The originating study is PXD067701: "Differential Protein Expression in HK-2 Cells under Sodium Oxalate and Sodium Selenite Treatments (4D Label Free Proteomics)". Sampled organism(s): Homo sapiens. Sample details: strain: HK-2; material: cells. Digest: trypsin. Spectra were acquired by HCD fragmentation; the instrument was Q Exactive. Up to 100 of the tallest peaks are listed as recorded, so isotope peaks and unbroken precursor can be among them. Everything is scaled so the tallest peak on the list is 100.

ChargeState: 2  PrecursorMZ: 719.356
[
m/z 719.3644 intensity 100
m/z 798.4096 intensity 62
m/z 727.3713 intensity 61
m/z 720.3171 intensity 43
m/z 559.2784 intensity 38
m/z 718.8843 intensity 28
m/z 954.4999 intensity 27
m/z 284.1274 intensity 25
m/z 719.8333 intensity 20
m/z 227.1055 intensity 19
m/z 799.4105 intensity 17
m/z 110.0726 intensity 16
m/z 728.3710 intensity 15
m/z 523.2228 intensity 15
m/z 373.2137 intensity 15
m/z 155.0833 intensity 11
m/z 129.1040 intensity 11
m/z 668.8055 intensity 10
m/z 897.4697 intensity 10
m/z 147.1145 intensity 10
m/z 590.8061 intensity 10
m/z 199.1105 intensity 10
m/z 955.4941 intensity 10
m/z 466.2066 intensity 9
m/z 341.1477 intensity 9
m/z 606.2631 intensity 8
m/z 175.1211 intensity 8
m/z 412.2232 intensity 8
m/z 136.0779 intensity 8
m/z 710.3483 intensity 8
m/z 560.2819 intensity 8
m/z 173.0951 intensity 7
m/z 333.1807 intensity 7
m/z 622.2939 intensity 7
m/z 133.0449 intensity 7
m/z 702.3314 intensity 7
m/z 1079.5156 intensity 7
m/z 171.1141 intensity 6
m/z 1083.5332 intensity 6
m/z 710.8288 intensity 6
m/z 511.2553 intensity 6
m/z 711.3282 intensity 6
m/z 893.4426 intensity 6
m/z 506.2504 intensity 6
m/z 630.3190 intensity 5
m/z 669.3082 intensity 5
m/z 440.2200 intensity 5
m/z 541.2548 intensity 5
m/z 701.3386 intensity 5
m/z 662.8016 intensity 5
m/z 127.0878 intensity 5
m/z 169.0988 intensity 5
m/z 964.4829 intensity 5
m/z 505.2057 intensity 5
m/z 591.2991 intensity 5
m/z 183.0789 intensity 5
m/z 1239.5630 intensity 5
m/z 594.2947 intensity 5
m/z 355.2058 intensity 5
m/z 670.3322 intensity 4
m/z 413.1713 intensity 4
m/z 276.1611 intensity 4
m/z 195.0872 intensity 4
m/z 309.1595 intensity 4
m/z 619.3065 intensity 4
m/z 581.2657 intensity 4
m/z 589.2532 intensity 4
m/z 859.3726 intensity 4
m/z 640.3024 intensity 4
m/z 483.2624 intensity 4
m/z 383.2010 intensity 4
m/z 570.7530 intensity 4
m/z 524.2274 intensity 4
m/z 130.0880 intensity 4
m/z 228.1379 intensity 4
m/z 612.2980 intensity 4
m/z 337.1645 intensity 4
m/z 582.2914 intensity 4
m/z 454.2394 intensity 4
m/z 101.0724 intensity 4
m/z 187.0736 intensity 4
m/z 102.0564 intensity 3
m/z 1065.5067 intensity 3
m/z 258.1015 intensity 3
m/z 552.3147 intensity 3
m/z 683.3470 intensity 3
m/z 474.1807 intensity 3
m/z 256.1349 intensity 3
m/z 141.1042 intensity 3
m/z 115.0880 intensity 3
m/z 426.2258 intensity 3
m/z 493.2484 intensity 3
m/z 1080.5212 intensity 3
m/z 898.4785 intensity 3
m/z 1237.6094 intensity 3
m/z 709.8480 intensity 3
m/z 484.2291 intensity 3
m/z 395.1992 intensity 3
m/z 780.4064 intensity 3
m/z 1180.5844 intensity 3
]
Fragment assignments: y8 798.4096, y7 727.3713, y5 559.2784, y10 954.4999, GPE internal 284.1274, PE internal 227.1055, y8 13C 799.4105, y7 13C 728.3710, b6-H2O 523.2228, GP internal 155.0833, y1-H2O 129.1040, y9 897.4697, y1 147.1145, y12++ 590.8061, PE-CO internal 199.1105, b5-H2O 466.2066, GPEG internal 341.1477, precursor-H2O++ 710.3483, y5 13C 560.2819, a2 173.0951, y3 333.1807, b7-H2O 622.2939, VA internal 171.1141, y11 1083.5332, precursor-NH3++ 710.8288, precursor-NH3++ 13C 711.3282, y6 630.3190, GP-CO internal 127.0878, AP internal 169.0988, b2-H2O 183.0789, PEGE internal 413.1713, y2 276.1611, y13++ 619.3065, PAPEGE internal 581.2657, b7 640.3024, b6-H2O 13C 524.2274, y1-NH3 130.0880, GVA internal 228.1379, y6-H2O 612.2980, y12-NH3++ 582.2914, EG internal 187.0736, a1 102.0564, AP-CO internal 141.1042, y9 13C 898.4785, y13 1237.6094, PAPE internal 395.1992, y8-H2O 780.4064, y12 1180.5844
Proposed peptide: EAGPEGVAPAPEGEK, 0.99
Mods: none; Formula: C61H96N16O24; Share of listed intensity explained: 53%; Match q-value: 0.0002; Protein match: Hypoxia up-regulated protein 1 (HYOU1, Q9Y4L1); Neutral mass: 1436.697 Da; Specificity: one end was not made by the enzyme